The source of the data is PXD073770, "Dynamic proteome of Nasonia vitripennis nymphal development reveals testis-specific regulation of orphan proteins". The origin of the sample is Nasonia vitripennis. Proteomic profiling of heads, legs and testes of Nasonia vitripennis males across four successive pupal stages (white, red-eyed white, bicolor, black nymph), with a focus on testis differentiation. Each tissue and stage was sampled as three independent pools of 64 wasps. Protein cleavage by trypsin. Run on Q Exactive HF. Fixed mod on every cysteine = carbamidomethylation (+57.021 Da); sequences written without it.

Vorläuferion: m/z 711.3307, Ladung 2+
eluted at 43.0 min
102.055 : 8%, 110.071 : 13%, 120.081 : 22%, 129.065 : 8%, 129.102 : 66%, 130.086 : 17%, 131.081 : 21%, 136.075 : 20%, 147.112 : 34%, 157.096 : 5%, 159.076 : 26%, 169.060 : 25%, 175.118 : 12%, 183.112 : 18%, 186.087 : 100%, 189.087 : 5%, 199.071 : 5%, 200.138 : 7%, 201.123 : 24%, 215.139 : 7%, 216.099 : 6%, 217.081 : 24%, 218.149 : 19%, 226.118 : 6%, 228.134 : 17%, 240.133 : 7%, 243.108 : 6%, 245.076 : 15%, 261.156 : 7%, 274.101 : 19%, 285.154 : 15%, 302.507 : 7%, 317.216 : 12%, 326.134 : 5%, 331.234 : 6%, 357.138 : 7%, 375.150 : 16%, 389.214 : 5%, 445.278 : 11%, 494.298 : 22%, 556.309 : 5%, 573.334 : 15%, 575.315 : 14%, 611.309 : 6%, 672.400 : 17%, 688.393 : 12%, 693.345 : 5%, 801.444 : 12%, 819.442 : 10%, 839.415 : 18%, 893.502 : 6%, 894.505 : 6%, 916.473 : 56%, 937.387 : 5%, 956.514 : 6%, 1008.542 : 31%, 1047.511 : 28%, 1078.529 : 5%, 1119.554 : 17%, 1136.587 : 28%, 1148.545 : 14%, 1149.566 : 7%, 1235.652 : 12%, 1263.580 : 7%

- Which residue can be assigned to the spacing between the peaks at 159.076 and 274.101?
  The interval measures 115.025 and matches aspartate (D), residue mass 115.027.

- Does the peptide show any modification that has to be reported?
  No, there is none to report.

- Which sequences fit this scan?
  SADTMDEVQQGLK (confidence 0.99)

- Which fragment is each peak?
  147.112,y(1)
317.216,y(3)
445.278,y(4)
573.334,y(5)
672.400,y(6)
801.444,y(7)
916.473,y(8)
1047.511,y(9)
1148.545,y(10)
1263.580,y(11)
159.076,b(2)
274.101,b(3)
375.150,b(4)
129.102,y(1)-H2O
130.086,y(1)-NH3
556.309,y(5)-NH3
357.138,b(4)-H2O
131.081,a(2)
102.055,immonium E